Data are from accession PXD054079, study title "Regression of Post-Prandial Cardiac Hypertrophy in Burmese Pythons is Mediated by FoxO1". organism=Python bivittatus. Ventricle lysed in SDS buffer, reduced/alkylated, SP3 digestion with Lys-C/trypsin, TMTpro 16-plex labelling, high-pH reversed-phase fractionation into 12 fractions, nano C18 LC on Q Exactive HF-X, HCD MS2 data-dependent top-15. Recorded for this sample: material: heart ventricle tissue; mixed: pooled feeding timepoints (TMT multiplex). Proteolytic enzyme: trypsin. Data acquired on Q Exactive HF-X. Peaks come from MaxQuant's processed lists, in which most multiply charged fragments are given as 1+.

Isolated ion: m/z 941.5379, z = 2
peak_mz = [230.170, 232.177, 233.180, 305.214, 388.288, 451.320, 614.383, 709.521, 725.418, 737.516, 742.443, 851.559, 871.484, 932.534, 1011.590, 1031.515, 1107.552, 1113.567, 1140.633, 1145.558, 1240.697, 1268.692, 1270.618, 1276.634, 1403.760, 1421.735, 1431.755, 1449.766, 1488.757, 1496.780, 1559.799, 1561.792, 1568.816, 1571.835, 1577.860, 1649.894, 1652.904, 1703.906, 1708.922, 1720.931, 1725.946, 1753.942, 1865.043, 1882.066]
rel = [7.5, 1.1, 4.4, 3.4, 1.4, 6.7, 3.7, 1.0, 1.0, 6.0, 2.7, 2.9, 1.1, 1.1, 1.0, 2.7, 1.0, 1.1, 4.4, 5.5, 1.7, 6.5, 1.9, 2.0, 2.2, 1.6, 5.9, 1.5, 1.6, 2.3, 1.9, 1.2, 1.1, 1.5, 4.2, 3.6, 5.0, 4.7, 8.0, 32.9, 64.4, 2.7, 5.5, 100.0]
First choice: [TMTpro]-K[TMTpro]NC[Carbamidomethyl]EQYK[TMTpro], probability 99%
Modifications: a TMTpro tag on the N-terminus, a TMTpro tag on K1, carbamidomethylation on C3 and a TMTpro tag on K7; Formula: C64[13C]21H139N15[15N]6O23S; Calculated monoisotopic mass: 1881.0600 Da; Mass error: +0.7 ppm; Bond coverage: 6 of 6
Ion assignments:
mz,ion
305.214,intact tag
451.320,y1
614.383,y2
709.521,a1
725.418,y3-NH3
737.516,b1
742.443,y3
851.559,b2
871.484,y4
932.534,p-H2O++
1011.590,b3
1031.515,y5
1140.633,b4
1145.558,y6
1240.697,a5
1268.692,b5
1403.760,a6
1431.755,b6
1882.066,p